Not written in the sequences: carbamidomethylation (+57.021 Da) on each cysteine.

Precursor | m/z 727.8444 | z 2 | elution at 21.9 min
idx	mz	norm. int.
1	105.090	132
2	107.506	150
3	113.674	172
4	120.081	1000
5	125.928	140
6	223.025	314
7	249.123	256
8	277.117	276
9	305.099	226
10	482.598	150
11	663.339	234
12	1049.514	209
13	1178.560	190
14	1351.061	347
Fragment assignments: 663.339 = y6, 1049.514 = y10, 1178.560 = y11 +E, 277.117 = b2 +FE, 249.123 = a2, 120.081 = imm(F)
Best hit: FEEATDVQSSVSR (90%)
Chemical formula: C60H95N17O25 | Precursor error: +3.9 ppm | Share of listed intensity explained: 57% | Backbone bonds with an ion: 3 of 12 | Protein match: Uncharacterized protein (SMACR_07064, A0A8S9A0S4) | Taxon: Sordaria macrospora | Measured neutral mass: 1453.674 Da | Residues whose order the peaks leave open: F1-E2, A4-V7, Q8-R13

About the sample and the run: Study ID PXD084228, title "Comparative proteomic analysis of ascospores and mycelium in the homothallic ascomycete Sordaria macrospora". Organism of origin: Sordaria macrospora. The sample: genotype: wild type; medium: SWG medium. Digestion of the proteins employed trypsin. Mass spectrometer: Q Exactive HF. Fragmentation method: HCD.